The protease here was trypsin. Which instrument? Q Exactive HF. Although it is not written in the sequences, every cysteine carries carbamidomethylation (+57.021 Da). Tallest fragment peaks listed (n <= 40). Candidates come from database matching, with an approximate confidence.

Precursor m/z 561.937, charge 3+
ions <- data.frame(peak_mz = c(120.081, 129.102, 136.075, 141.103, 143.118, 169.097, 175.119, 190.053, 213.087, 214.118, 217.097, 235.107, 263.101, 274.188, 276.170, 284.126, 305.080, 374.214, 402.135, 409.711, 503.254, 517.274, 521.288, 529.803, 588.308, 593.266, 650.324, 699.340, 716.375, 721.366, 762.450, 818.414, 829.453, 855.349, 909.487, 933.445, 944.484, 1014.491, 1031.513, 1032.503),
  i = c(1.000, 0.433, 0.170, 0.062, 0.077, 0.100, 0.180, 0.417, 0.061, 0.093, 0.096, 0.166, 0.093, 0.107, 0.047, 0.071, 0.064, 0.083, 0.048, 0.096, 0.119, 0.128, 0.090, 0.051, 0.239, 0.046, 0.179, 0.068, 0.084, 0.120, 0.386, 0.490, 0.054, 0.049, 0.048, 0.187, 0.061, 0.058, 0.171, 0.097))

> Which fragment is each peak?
[(175.119, "y1 +R"), (274.188, "y2 +V"), (517.274, "y4 +NE"), (588.308, "y5 +A"), (716.375, "y6 +Q"), (829.453, "y7 +L"), (944.484, "y8 +D"), (1031.513, "y9 +S"), (263.101, "b2 +FD"), (855.349, "b7"), (699.340, "y6-NH3"), (1014.491, "y9-NH3"), (235.107, "a2"), (120.081, "imm(F)")]

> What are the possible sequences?
FDDFKSDLQANEVR
Assignment confidence: 0.99

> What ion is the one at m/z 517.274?
The m/z 517.274 peak is y4, meaning the last 4 residues (NEVR), charge 1+.

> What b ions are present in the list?
b2 and b7.

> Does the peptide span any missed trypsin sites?
The peptide has 1, after K5.